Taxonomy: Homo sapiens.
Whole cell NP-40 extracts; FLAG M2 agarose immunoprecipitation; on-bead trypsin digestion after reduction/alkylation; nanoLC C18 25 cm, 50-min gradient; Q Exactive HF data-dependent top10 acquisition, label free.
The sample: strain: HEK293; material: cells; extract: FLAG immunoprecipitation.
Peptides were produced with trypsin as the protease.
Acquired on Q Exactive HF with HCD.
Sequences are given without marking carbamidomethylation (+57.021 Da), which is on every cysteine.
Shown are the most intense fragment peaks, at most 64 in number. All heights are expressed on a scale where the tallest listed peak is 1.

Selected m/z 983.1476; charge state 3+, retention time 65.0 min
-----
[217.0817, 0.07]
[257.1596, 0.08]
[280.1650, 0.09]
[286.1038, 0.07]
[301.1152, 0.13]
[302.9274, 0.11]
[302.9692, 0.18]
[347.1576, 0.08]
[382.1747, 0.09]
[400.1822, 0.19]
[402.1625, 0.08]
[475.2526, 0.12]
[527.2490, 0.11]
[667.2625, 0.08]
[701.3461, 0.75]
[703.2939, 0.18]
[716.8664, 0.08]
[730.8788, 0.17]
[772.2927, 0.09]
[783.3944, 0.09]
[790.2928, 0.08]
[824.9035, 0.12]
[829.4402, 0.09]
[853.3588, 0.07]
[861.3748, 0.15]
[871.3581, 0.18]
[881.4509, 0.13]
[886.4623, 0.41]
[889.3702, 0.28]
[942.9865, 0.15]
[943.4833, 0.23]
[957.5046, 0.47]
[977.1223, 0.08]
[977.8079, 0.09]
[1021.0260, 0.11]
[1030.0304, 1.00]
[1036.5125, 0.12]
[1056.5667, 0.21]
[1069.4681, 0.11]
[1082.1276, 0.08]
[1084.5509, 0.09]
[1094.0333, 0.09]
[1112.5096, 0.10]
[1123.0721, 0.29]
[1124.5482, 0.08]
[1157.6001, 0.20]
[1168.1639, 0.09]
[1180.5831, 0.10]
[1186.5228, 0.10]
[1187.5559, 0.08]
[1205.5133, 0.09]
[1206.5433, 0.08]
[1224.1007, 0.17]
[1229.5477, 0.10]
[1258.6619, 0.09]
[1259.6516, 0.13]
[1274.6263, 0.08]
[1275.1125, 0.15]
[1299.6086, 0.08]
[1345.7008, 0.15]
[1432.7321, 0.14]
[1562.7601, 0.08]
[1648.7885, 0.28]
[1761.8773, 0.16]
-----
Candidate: VGAGDTSDWPTVLSESSTTVAGKPEKGN(deam)GV 95%
Monoisotopic mass: 2946.4094 Da; Bond coverage: 18 of 29; From protein: Spindlin interactor and repressor of chromatin-binding protein (SPINDOC, Q9BUA3); Protein positions: 352-381; Measured neutral mass: 2946.421 Da; Order not fixed by the main ion series: V1-D5, P10-V12, S14-E15, P24-E25, G27-V30
Peak annotations:
y21++ 1030.0304
y7+ 701.3461
y10+ 957.5046
y9+ 886.4623
y22++ 1123.0721
b9+ 889.3702
y17+ 1648.7885
y11+ 1056.5667
y12+ 1157.6001
b5+ 400.1822
b9-H2O+ 871.3581
b8+ 703.2939
y24++ 1224.1007
y18+ 1761.8773
a9+ 861.3748
y14+ 1345.7008
y15+ 1432.7321
y18++ 881.4509
int(GAGD) 301.1152
y17++ 824.9035
y5+ 475.2526
int(PEKGN(deam)) 527.2490
y21-H2O++ 1021.0260
b11-H2O+ 1069.4681
b12+ 1186.5228
y23++ 1180.5831
y13+ 1258.6619
b5-H2O+ 382.1747
y8+ 829.4402
y25++ 1274.6263
int(AGK) 257.1596
y15++ 716.8664
y4+ 347.1576
b13+ 1299.6086
int(DT) 217.0817